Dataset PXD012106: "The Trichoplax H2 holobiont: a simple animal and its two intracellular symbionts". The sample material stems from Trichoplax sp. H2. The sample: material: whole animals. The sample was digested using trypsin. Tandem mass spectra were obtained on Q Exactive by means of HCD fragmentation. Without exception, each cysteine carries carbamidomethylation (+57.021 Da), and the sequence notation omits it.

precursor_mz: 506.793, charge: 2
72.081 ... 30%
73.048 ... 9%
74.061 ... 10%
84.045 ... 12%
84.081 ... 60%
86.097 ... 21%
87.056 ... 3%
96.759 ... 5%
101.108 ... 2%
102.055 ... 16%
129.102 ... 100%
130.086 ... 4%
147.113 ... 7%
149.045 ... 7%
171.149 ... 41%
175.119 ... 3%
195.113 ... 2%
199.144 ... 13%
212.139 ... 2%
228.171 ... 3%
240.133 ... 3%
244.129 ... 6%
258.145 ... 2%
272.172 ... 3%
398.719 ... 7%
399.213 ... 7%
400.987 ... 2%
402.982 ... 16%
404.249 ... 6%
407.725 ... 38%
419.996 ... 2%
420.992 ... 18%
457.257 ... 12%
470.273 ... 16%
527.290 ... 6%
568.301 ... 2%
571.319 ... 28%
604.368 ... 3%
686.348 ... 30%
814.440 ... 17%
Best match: VVKDTPTPR
How sure: very high, 99%
Modified residues: none | Matched intensity: 57% | Backbone bonds with an ion: 7 of 8 | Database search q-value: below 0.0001 | From protein: LEM-like domain-containing protein (TRIADDRAFT_52400, B3RIA0) | Location: 162-170 | Neutral mass: 1011.571 Da
Fragment assignments: 175.119 = y_1 +R, 272.172 = y_2 +P, 470.273 = y_4 +PT, 571.319 = y_5 +T, 686.348 = y_6 +D, 814.440 = y_7 +K, 407.725 = y_7++, 457.257 = y_8++ +V, 199.144 = b_2 +VV, 398.719 = y_7-H2O++, 399.213 = y_7-NH3++, 171.149 = a_2, 228.171 = internal VK, 244.129 = internal KD, 72.081 = imm V, 74.061 = imm T, 84.081 = imm K-NH3, 101.108 = imm K